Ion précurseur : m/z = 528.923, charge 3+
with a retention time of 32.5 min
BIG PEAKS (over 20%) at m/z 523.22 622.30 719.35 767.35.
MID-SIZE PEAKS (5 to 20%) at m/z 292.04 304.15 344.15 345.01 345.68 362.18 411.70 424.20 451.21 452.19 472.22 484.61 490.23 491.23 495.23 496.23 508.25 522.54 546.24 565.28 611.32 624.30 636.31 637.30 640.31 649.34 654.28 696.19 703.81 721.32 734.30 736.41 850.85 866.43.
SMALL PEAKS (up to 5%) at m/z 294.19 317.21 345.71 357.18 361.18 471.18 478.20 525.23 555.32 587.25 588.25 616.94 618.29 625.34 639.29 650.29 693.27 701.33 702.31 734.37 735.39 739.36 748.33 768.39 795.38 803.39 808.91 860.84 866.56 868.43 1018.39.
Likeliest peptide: ENAHAIMVPGGFGER
Probability: 99%
Modified residues: none | Share of listed intensity explained: 60% | Cleavages seen: 9 of 14 | From protein: CTP synthase (pyrG, B8GW64) | Protein's organism: Caulobacter vibrioides | Termini: one end was not made by the enzyme | Order taken from the database: E1-H4, G13-R15
Matched peaks: y3 at 361.18 | y4 at 508.25 | y5 at 565.28 | y6 at 622.30 | y7 at 719.35 | b4 at 452.19 | b5 at 523.22 | b6 at 636.31 | b7 at 767.35 | b8 at 866.43 | y3-NH3 at 344.15 | y4-H2O at 490.23 | y4-NH3 at 491.23 | y7-H2O at 701.33 | y7-NH3 at 702.31 | b6-H2O at 618.29 | a4 at 424.20 | a5 at 495.23 | a7 at 739.36

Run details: The sample is from Caulobacter vibrioides NA1000. Recorded for this sample: strain: NA1000; material: whole cells. For digestion, trypsin was used. The measurements were made on timsTOF Pro.